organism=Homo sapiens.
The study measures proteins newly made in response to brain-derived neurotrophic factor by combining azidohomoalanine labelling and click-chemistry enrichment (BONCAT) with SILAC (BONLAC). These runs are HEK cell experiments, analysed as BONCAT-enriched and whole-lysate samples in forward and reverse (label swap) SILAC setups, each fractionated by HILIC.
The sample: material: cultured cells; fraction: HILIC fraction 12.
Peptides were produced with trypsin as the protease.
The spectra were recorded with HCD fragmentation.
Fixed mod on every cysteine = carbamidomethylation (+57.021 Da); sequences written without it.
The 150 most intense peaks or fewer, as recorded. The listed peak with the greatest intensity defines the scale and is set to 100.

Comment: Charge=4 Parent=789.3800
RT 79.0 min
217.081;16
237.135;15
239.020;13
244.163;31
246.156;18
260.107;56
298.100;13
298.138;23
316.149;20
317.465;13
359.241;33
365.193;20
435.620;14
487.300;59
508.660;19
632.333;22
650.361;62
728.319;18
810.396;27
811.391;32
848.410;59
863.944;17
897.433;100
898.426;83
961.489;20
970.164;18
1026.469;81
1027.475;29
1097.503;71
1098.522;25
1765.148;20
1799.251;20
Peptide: VQHLALHAFHNTEVEAMQAESCYQLAR isolated at M+1
How sure: fairly high, 85%
Not ruled out: -
Mods: only the fixed ones
Theoretical neutral mass: 3152.4920 Da
Protein's organism: Homo sapiens
Precursor neutral mass: 3153.491 Da (M+1 peak)
Order taken from the database: V1-H3, L4-E15, A16-Q18, A26-R27
Fragment annotation:
* 246.156 = y2
* 359.241 = y3
* 487.300 = y4
* 650.361 = y5
* 810.396 = y6
* 897.433 = y7
* 1026.469 = y8
* 1097.503 = y9
* 365.193 = b3
* 863.944 = b15^2+
* 217.081 = internal ES
* 260.107 = internal MQ
* 1027.475 = y8 13C